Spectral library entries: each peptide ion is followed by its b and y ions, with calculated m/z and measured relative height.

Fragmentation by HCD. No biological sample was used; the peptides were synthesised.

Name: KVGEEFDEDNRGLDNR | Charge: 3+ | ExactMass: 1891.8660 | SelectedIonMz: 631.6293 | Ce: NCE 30
MZ & height (%) & Ion \\
175.119 & 4 & y1 \\
228.171 & 5 & b2 \\
285.192 & 1 & b3 \\
289.162 & 59 & y2 \\
365.701 & 1 & y6 2+ \\
404.189 & 2 & y3 \\
422.723 & 40 & y7 2+ \\
480.236 & 4 & y8 2+ \\
543.277 & 2 & b5 \\
544.758 & 18 & y9 2+ \\
574.294 & 4 & y5 \\
602.271 & 2 & y10 2+ \\
660.297 & 1 & b11 2+ \\
675.805 & 9 & y11 2+ \\
690.346 & 1 & b6 \\
740.327 & 12 & y12 2+ \\
745.350 & 1 & b13 2+ \\
802.863 & 28 & b14 2+ \\
804.848 & 4 & y13 2+ \\
805.373 & 7 & b7 \\
833.359 & 100 & y14 2+ \\
844.438 & 2 & y7 \\
859.884 & 1 & b15 2+ \\
882.893 & 51 & y15 2+ \\
1049.442 & 8 & b9 \\

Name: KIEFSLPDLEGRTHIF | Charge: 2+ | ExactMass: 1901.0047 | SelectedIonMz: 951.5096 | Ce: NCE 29
MZ & height (%) & Ion \\
166.086 & 2 & y1 \\
242.186 & 4 & b2 \\
371.229 & 10 & b3 \\
416.229 & 2 & y3 \\
517.277 & 3 & y4 \\
518.297 & 7 & b4 \\
592.807 & 3 & y10 2+ \\
605.329 & 10 & b5 \\
673.378 & 2 & y5 \\
718.413 & 39 & b6 \\
730.399 & 16 & y6 \\
766.399 & 2 & y13 2+ \\
812.428 & 21 & b14 2+ \\
830.920 & 16 & y14 2+ \\
859.442 & 8 & y7 \\
868.970 & 47 & b15 2+ \\
887.462 & 9 & y15 2+ \\
930.493 & 9 & b8 \\
972.526 & 22 & y8 \\
1043.577 & 2 & b9 \\
1087.553 & 4 & y9 \\
1172.620 & 4 & b10 \\
1184.606 & 100 & y10 \\
1297.690 & 10 & y11 \\
1384.722 & 11 & y12 \\
1385.742 & 5 & b12 \\
1531.790 & 3 & y13 \\

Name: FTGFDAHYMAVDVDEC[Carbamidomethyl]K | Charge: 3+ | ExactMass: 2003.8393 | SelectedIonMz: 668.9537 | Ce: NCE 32
MZ & height (%) & Ion \\
147.113 & 20 & y1 \\
249.123 & 45 & b2 \\
306.145 & 3 & b3 \\
307.143 & 81 & y2 \\
388.672 & 3 & b7 2+ \\
436.186 & 29 & y3 \\
551.213 & 52 & y4 \\
650.281 & 51 & y5 \\
683.792 & 37 & y11 2+ \\
719.310 & 18 & y12 2+ \\
765.308 & 72 & y6 \\
776.336 & 7 & b7 \\
776.824 & 13 & y13 2+ \\
850.358 & 18 & y14 2+ \\
864.377 & 32 & y7 \\
878.869 & 100 & y15 2+ \\
929.393 & 63 & y16 2+ \\
935.414 & 51 & y8 \\
939.400 & 4 & b8 \\
1066.454 & 64 & y9 \\
1070.440 & 3 & b9 \\
1141.477 & 4 & b10 \\
1229.518 & 61 & y10 \\
1366.577 & 10 & y11 \\
1552.641 & 3 & y13 \\